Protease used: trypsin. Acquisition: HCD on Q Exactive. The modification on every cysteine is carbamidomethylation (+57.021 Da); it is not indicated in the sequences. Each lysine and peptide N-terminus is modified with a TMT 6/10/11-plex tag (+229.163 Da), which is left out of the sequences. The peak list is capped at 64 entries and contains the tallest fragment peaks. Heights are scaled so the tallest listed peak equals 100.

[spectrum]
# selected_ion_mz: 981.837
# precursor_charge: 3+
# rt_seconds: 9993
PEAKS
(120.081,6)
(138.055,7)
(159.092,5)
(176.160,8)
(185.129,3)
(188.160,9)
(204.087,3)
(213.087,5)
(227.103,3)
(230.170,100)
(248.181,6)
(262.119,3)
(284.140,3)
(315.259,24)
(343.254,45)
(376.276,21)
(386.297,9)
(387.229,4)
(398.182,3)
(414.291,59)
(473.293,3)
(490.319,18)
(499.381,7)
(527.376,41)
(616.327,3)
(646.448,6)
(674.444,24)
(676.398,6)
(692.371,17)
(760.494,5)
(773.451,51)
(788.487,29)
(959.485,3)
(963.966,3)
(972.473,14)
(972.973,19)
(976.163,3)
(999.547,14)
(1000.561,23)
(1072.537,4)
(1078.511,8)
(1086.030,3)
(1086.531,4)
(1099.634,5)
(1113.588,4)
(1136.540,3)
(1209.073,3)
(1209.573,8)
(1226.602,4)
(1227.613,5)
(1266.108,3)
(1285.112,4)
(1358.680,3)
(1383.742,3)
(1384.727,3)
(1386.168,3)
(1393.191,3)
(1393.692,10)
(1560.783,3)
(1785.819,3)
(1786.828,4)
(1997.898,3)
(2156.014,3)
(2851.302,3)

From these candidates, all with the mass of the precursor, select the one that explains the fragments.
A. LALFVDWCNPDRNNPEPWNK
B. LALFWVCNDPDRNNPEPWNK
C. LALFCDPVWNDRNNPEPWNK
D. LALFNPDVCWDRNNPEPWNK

D, LALFNPDVCWDRNNPEPWNK. Matched ions (b and y): 18 for A, 18 for B, 18 for C and 22 for D.

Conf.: secure
Matched peaks: F immonium = 120.08; W immonium = 159.09; int AL = 185.13; int PD = 213.09; int PE = 227.10; cleaved tag = 230.17; int FN = 262.12; int PW = 284.14; a1 = 315.26; b1 = 343.25; y1 = 376.28; a2 = 386.30; y4²⁺ = 387.23; int PWN = 398.18; b2 = 414.29; y2-NH3 = 473.29; y2 = 490.32; a3 = 499.38; b3 = 527.38; a4 = 646.45; b4 = 674.44; y3 = 676.40; y9²⁺ = 692.37; a5 = 760.49; y4 = 773.45; b5 = 788.49; y13²⁺ = 972.47; y13²⁺ 13C = 972.97; precursor-NH3³⁺ = 976.16; y6 = 999.55; b7 = 1000.56; y15²⁺ = 1078.51; b16²⁺ = 1086.03; b16²⁺ 13C = 1086.53; b8 = 1099.63; y7 = 1113.59; y17²⁺ = 1209.07; y17²⁺ 13C = 1209.57; y9 = 1383.74; b11 = 1560.78; y15 = 2156.01